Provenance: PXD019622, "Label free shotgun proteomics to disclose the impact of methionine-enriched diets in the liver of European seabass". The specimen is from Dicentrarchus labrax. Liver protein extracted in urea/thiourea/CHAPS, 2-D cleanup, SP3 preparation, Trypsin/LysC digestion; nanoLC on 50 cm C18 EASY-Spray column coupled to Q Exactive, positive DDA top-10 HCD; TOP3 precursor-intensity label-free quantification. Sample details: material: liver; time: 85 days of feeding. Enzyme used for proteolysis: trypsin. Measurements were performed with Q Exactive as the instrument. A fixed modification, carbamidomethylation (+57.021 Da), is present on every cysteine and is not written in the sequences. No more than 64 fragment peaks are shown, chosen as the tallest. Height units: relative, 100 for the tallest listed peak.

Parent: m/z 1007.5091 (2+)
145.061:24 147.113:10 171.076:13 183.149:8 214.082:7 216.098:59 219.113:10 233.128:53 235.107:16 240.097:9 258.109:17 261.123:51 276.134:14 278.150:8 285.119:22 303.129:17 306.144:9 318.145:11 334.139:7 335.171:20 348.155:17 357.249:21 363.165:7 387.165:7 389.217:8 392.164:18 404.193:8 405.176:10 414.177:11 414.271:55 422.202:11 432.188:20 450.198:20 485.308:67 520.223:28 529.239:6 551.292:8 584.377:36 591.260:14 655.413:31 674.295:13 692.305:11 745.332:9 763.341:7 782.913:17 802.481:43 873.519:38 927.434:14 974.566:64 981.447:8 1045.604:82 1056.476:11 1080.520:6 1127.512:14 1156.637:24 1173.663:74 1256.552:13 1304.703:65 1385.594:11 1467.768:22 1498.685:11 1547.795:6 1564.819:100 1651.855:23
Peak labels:
m/z 147.113: y1
m/z 357.249: y3
m/z 414.271: y4
m/z 485.308: y5
m/z 584.377: y6
m/z 655.413: y7
m/z 802.481: y8
m/z 873.519: y9
m/z 974.566: y10
m/z 1045.604: y11
m/z 1173.663: y12
m/z 1304.703: y13
m/z 1467.768: y14
m/z 1564.819: y15
m/z 782.913: y15++
m/z 1651.855: y16
m/z 145.061: b2
m/z 216.098: b3
m/z 363.165: b4
m/z 450.198: b5
m/z 1156.637: y12-NH3
m/z 1547.795: y15-NH3
m/z 432.188: b5-H2O
m/z 529.239: b6-H2O
m/z 692.305: b7-H2O
m/z 335.171: a4
m/z 422.202: a5
m/z 219.113: int AF
m/z 233.128: int PY-CO
m/z 235.107: int FS
m/z 261.123: int PY
m/z 276.134: int GAF
m/z 306.144: int AFS
m/z 348.155: int SPY
m/z 389.217: int AFAV
m/z 392.164: int PYM
m/z 520.223: int PYMQ
m/z 591.260: int PYMQA
Hits: {"SGAFSPYMQATAFAVAGPLK": 0.99}
Modified residues: none | Formula: C93H140N22O26S | Calculated mass: 2013.0030 Da | Error: +0.3 ppm | Intensity explained: 81% | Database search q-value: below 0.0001 | Protein: Cytochrome b-c1 complex subunit Rieske, mitochondrial (uqcrfs1, A0A8C4HR65) | Residues: 8-27 | Species: Dicentrarchus labrax | Measured neutral mass: 2013.004 Da | Order not fixed by the main ion series: S1-G2, P18-L19